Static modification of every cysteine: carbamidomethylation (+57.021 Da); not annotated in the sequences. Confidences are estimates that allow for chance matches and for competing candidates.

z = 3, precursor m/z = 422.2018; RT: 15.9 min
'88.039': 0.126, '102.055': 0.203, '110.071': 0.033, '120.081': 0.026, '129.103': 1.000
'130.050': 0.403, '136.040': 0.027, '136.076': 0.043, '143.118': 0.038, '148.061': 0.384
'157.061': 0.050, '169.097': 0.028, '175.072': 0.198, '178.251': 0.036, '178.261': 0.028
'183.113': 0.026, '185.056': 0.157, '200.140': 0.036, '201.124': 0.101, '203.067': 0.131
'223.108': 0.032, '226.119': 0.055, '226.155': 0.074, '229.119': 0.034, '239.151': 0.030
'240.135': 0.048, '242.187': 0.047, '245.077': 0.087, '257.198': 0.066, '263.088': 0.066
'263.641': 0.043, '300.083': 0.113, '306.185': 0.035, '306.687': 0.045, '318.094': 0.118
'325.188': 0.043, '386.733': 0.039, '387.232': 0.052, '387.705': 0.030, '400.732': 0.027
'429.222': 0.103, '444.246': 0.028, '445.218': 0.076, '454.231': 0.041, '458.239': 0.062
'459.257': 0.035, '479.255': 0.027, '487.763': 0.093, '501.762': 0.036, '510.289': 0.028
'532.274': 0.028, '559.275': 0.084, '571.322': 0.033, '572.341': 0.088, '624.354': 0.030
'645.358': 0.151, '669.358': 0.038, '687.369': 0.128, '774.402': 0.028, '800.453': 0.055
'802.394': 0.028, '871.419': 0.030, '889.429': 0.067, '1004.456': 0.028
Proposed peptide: DSDLKKSDIDE 99%
Modified residues: none | Formula: C51H85N13O24 | Calculated monoisotopic mass: 1263.5830 Da | Precursor mass error: +0.4 ppm | Backbone bonds with an ion: 8 of 10 | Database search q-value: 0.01
Assignments:
  88.039 a1
  102.055 E immonium
  130.050 y1-H2O
  148.061 y1
  175.072 a2
  185.056 b2-H2O
  201.124 int. DL-CO
  203.067 b2
  229.119 int. DL
  242.187 int. LK
  245.077 y2-H2O
  257.198 int. KK
  263.088 y2
  300.083 b3-H2O
  318.094 b3
  387.705 b7++
  444.246 int. SDLK
  445.218 b8++
  459.257 int. KKSD
  501.762 b9++
  559.275 b5
  669.358 b6-H2O
  687.369 b6
  774.402 b7
  871.419 b8-H2O
  889.429 b8

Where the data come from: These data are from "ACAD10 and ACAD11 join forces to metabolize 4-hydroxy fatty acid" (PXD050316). Derived from Homo sapiens. The study examines how ACAD10 and ACAD11 metabolize 4-hydroxy fatty acids and how ACAD10 is internally cleaved during maturation. This dataset contains proteomic analysis of HA-tagged ACAD10 pulled down from HepG2 cells, used to map the internal cleavage site of ACAD10 by searching with trypsin or GluC (semi-specific) digestion settings. Recorded for this sample: material: cell lysate affinity pull-down; extract: anti-HA pull-down. Cleavage enzyme: Glu-C. MS instrument: Orbitrap Fusion Lumos | fragmentation: HCD.